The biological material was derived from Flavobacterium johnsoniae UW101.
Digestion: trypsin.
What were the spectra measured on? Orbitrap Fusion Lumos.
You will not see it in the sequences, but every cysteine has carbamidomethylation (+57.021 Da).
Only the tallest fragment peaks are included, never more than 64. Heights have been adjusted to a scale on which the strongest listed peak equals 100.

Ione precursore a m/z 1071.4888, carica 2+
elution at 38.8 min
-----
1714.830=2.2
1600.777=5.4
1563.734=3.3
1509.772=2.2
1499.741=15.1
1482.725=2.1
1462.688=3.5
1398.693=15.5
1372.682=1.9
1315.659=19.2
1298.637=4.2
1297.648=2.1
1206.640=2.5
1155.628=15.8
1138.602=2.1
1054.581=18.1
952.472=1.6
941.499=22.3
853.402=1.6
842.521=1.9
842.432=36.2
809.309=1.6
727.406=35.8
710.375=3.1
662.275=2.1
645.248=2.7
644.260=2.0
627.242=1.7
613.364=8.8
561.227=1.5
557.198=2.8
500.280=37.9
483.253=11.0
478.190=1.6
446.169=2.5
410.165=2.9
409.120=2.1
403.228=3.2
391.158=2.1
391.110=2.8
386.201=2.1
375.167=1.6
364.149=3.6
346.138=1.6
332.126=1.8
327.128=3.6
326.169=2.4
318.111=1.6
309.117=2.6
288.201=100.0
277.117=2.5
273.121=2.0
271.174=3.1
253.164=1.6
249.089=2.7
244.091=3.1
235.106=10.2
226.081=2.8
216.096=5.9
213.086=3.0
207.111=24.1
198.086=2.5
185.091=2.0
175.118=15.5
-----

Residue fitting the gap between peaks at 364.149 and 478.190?
A residue mass of 114.043, that of asparagine (N), matches the observed gap of 114.041.

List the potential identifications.
SFENTTM[+15.9949]CTLVDNLPDIR
Confidence in the match: firm, 99%

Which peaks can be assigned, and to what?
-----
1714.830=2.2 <y15-CH4SO>
1600.777=5.4 <?>
1563.734=3.3 <y13>
1509.772=2.2 <?>
1499.741=15.1 <y13-CH4SO>
1482.725=2.1 <?>
1462.688=3.5 <y12>
1398.693=15.5 <y12-CH4SO>
1372.682=1.9 <?>
1315.659=19.2 <y11>
1298.637=4.2 <y11-NH3>
1297.648=2.1 <y11-H2O>
1206.640=2.5 <?>
1155.628=15.8 <y10>
1138.602=2.1 <y10-NH3>
1054.581=18.1 <y9>
952.472=1.6 <?>
941.499=22.3 <y8>
853.402=1.6 <?>
842.521=1.9 <?>
842.432=36.2 <y7>
809.309=1.6 <b7-H2O>
727.406=35.8 <y6>
710.375=3.1 <y6-NH3>
662.275=2.1 <b6-H2O>
645.248=2.7 <?>
644.260=2.0 <?>
627.242=1.7 <?>
613.364=8.8 <y5>
561.227=1.5 <b5-H2O>
557.198=2.8 <?>
500.280=37.9 <y4>
483.253=11.0 <y4-NH3>
478.190=1.6 <b4>
446.169=2.5 <?>
410.165=2.9 <?>
409.120=2.1 <internal TM[+15.9949]C>
403.228=3.2 <y3>
391.158=2.1 <internal FEN>
391.110=2.8 <internal TM[+15.9949]C-H2O>
386.201=2.1 <y3-NH3>
375.167=1.6 <internal CTL>
364.149=3.6 <b3>
346.138=1.6 <b3-H2O>
332.126=1.8 <?>
327.128=3.6 <?>
326.169=2.4 <internal LPD>
318.111=1.6 <?>
309.117=2.6 <?>
288.201=100.0 <y2>
277.117=2.5 <internal FE>
273.121=2.0 <?>
271.174=3.1 <y2-NH3>
253.164=1.6 <?>
249.089=2.7 <internal TM[+15.9949]>
244.091=3.1 <internal EN>
235.106=10.2 <b2>
226.081=2.8 <internal EN-H2O>
216.096=5.9 <internal NT>
213.086=3.0 <internal PD>
207.111=24.1 <a2>
198.086=2.5 <internal NT-H2O>
185.091=2.0 <internal PD-CO>
175.118=15.5 <y1>
-----

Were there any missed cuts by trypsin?
It has none.

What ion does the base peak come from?
The peak at m/z 288.201 comes from y2, that is, the last 2 residues (IR), charge 1+.